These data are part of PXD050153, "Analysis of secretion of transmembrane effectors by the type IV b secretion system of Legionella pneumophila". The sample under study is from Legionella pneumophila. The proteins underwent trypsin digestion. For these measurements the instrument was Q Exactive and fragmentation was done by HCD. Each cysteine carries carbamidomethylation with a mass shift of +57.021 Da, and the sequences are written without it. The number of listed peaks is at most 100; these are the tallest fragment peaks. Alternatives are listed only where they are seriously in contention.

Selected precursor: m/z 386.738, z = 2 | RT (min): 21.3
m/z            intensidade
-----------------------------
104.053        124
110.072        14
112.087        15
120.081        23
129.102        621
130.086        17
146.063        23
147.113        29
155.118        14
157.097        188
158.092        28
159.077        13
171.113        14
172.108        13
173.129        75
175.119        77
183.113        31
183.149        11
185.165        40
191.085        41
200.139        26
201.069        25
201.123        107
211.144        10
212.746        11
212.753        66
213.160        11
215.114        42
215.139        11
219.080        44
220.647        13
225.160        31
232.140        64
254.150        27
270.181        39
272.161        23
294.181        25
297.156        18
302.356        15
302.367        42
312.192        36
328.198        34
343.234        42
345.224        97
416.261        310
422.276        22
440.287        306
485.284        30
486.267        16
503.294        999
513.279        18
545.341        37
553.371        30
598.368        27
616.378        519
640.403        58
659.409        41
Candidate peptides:
#1 GVISALGR (near certain, 99%)
Modifications: none; Calculated monoisotopic mass: 771.4603 Da; Order not fixed by the main ion series: G1-V2
Peaks accounted for: imm(R-NH3) (112.087); a2 (129.102); b2 (157.097); y1-NH3 (158.092); internal SA (159.077); internal LG (171.113); internal IS-CO (173.129); y1 (175.119); internal IS-H2O (183.113); internal VI-CO (185.165); internal IS (201.123); internal VI (213.160); y2-NH3 (215.114); y2 (232.140); internal ISA-H2O (254.150); b3 (270.181); internal ISA (272.161); y3-NH3 (328.198); y3 (345.224); y4 (416.261); y5-H2O (485.284); y5-NH3 (486.267); y5 (503.294); y6 (616.378)